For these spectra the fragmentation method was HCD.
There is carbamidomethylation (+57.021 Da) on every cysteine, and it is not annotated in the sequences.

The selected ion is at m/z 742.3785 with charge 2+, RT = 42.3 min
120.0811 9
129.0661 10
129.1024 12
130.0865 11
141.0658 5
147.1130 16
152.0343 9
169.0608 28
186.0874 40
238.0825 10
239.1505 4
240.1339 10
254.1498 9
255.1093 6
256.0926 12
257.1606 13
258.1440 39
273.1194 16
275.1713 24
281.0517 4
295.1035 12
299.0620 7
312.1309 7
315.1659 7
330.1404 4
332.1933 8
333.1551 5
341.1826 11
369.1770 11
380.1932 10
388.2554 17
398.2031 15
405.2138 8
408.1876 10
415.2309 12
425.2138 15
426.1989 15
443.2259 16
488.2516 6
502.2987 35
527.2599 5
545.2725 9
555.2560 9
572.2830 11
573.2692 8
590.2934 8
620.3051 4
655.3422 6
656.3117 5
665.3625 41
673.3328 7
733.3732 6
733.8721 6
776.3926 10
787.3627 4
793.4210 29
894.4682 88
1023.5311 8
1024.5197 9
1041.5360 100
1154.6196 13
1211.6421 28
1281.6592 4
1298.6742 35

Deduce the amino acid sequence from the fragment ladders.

Given a precursor m/z of 742.3785 and a charge of 2+, the neutral mass equals 1482.742 Da.

We read the y series from the C-terminus, starting from water plus a proton (19.018):
y1 147.1130: +128.0952 = K
y2 275.1713: +128.0583 = Q
y3 388.2554: +113.0841 = L/I
y4 502.2987: +114.0433 = N
y5 665.3625: +163.0638 = Y
y6 793.4210: +128.0585 = Q
y7 894.4682: +101.0472 = T
y8 1041.5360: +147.0678 = F
y9 1154.6196: +113.0836 = L/I
y10 1211.6421: +57.0225 = G
y11 1298.6742: +87.0321 = S
From the final y ion to the whole peptide (MH+): 185.08 = perhaps A + N, or G + Q (order unknown)

b ions, from the N-terminus, starting at a proton (1.007):
b2 186.0874: +185.0801 = perhaps A + N, or G + Q (order unknown)
b3 273.1194: +87.0320 = S
b4 330.1404: +57.0210 = G
b5 443.2259: +113.0855 = L/I
b6 590.2934: +147.0675 = F

Sequence with mass gaps: <185.0801>SGLFTQYNLQK. Each L may be isoleucine.

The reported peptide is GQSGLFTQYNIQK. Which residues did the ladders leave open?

Gap 185.0801 -> GQ (185.080)
The whole peptide comes to 1482.747 Da, against 1482.742 measured.

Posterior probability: 99%
Identified fragments: 120.0811 imm(F), 129.1024 y_1-H2O, 130.0865 y_1-NH3, 147.1130 y_1, 169.0608 b_2-NH3, 186.0874 b_2, 255.1093 b_3-H2O, 256.0926 b_3-NH3, 257.1606 y_2-H2O, 258.1440 y_2-NH3, 273.1194 b_3, 275.1713 y_2, 312.1309 b_4-H2O, 330.1404 b_4, 388.2554 y_3, 405.2138 SGLF internal, 415.2309 a_5, 425.2138 b_5-H2O, 426.1989 b_5-NH3, 443.2259 b_5, 502.2987 y_4, 572.2830 b_6-H2O, 573.2692 b_6-NH3, 590.2934 b_6, 665.3625 y_5, 673.3328 b_7-H2O, 733.3732 parent-H2O^2+, 733.8721 parent-NH3^2+, 776.3926 y_6-NH3, 793.4210 y_6, 894.4682 y_7, 1023.5311 y_8-H2O, 1024.5197 y_8-NH3, 1041.5360 y_8, 1154.6196 y_9, 1211.6421 y_10, 1281.6592 y_11-NH3, 1298.6742 y_11